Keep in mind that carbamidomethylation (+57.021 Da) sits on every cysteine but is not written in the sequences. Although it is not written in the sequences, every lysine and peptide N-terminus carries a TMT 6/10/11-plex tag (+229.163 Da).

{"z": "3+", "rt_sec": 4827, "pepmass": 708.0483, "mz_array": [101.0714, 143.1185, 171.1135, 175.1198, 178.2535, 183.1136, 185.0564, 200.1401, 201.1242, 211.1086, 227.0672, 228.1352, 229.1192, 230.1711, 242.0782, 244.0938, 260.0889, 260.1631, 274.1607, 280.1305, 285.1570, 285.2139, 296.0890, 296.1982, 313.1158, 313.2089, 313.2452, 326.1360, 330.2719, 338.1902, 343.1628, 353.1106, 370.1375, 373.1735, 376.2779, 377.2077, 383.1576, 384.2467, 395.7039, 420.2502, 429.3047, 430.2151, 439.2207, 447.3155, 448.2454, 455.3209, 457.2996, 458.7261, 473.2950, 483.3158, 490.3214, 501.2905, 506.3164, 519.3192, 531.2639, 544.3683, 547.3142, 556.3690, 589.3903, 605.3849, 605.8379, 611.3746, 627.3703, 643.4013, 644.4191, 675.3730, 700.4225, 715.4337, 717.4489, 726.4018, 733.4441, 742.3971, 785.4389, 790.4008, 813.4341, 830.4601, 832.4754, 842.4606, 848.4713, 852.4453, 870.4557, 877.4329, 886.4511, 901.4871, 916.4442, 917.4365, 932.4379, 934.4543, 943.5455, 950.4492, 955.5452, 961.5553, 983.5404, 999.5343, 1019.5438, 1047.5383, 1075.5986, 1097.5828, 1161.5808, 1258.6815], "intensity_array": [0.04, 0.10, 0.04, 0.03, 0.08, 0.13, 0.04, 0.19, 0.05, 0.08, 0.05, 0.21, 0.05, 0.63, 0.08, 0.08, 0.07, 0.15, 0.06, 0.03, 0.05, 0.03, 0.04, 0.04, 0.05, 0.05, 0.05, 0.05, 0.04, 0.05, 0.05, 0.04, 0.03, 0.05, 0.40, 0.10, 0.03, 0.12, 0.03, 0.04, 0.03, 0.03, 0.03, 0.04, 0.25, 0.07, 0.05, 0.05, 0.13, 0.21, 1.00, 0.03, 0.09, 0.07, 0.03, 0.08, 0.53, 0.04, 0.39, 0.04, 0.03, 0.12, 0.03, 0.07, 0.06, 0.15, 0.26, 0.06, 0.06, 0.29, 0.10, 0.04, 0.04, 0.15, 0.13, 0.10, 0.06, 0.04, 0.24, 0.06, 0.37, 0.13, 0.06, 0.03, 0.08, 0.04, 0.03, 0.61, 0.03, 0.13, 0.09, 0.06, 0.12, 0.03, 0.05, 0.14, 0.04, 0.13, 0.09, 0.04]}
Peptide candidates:
1) M(+31.99)AVQDSGLNLDQVNK (prob. 40%)
Observed mass: 2121.123 Da
Fragment ions: 376.2779 = y1; 490.3214 = y2; 589.3903 = y3; 717.4489 = y4; 832.4754 = y5; 950.4492 = b7; 473.2950 = y2-NH3; 700.4225 = y4-NH3; 932.4379 = b7-H2O; 242.0782 = int(DSG-H2O); 260.0889 = int(DSG); 285.1570 = int(GLN); 343.1628 = int(VQD); 373.1735 = int(DSGL); 101.0714 = immonium Q; 230.1711 = intact tag

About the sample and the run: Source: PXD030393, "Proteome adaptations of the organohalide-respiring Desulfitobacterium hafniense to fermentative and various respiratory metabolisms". Species of origin: Desulfitobacterium hafniense DCB-2. Conditions of this sample: strain: DCB-2; material: cells; extract: OFF-Gel peptide fraction; fraction: 01. Protein digestion was performed with trypsin. Acquired on Orbitrap Fusion Lumos with HCD.